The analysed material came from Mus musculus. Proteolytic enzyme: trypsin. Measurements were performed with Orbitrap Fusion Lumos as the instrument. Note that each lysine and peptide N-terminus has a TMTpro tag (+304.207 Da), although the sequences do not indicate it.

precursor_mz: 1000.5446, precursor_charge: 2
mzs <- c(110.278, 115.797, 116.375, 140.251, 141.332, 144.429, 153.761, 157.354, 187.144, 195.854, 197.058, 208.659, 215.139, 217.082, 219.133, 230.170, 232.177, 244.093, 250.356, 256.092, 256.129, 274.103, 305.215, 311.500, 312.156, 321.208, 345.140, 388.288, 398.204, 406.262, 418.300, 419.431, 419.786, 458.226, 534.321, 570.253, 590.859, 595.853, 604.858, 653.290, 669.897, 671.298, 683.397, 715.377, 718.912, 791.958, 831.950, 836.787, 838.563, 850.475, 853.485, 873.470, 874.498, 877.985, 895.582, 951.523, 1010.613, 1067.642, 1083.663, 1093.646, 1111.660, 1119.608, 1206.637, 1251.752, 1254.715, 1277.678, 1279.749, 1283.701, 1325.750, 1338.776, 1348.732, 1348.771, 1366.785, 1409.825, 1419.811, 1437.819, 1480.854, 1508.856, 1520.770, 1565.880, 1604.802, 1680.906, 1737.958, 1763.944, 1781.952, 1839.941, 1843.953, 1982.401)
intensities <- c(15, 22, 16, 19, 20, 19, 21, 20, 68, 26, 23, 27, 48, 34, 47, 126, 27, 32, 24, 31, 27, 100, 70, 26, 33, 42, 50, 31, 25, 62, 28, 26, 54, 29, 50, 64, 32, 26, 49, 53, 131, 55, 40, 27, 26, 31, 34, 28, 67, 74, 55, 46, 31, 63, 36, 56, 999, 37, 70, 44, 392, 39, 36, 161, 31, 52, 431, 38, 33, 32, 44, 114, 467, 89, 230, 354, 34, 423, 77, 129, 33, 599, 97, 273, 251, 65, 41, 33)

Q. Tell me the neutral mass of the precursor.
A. 1999.075 Da. Working: subtract the proton mass 1.00728 from the m/z, then multiply by 2.

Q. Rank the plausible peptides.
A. TKGDTPASAAGDTLS
Estimated confidence: 99%

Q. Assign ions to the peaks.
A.
  187.144 internal TL-CO
  215.139 internal TL
  217.082 internal DT
  219.133 y2
  244.093 internal AGD
  256.092 internal GDT-H2O
  256.129 internal PAS
  274.103 internal GDT
  305.215 whole tag
  345.140 internal AGDT
  398.204 internal PASAA
  406.262 b1
  831.950 b12-H2O++
  838.563 b2
  895.582 b3
  1010.613 b4
  1083.663 a5
  1093.646 b5-H2O
  1111.660 b5
  1251.752 a7
  1279.749 b7
  1348.771 b8-H2O
  1366.785 b8
  1409.825 a9
  1419.811 b9-H2O
  1437.819 b9
  1480.854 a10
  1508.856 b10
  1565.880 b11
  1680.906 b12
  1763.944 b13-H2O
  1781.952 b13

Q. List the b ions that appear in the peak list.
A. b1, b2, b3, b4, b5, b7, b8, b9, b10, b11, b12 and b13.

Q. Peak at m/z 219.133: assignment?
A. m/z 219.133, ion y2, the last 2 residues (LS), charge 1+.

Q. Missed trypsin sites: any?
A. It contains 1, located after K2.

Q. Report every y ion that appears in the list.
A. y2.